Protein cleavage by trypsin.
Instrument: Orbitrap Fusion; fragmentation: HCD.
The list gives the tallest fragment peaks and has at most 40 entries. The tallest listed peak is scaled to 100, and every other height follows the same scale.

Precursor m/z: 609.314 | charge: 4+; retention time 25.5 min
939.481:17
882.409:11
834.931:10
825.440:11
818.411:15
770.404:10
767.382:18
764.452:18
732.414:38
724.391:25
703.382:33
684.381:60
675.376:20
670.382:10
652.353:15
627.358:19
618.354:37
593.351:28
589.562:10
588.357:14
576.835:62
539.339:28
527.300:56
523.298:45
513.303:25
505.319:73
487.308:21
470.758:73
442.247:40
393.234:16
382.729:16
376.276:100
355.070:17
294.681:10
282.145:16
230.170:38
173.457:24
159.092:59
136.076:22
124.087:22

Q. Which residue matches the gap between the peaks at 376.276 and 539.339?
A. Subtraction gives 163.063, which matches the residue mass of tyrosine (Y) (163.063).

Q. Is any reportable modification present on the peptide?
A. Yes, this peptide has a TMT 6/10/11-plex tag on the N-terminus and a TMT 6/10/11-plex tag on K17.

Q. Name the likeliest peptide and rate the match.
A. (tmt)-SYLMTNYESAPPSPQYK(tmt) [99%]

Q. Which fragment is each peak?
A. 136.076 (immonium Y) | 230.170 (whole tag) | 282.145 (PPS internal) | 376.276 (y1) | 382.729 (y4++) | 523.298 (y7++) | 539.339 (y2) | 593.351 (b3) | 724.391 (b4) | 764.452 (y4) | 825.440 (b5) | 939.481 (b6)

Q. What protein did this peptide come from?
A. Gamma-glutamylcyclotransferase (GGCT, O75223), residues 124 to 140.

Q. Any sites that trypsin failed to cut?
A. There are none.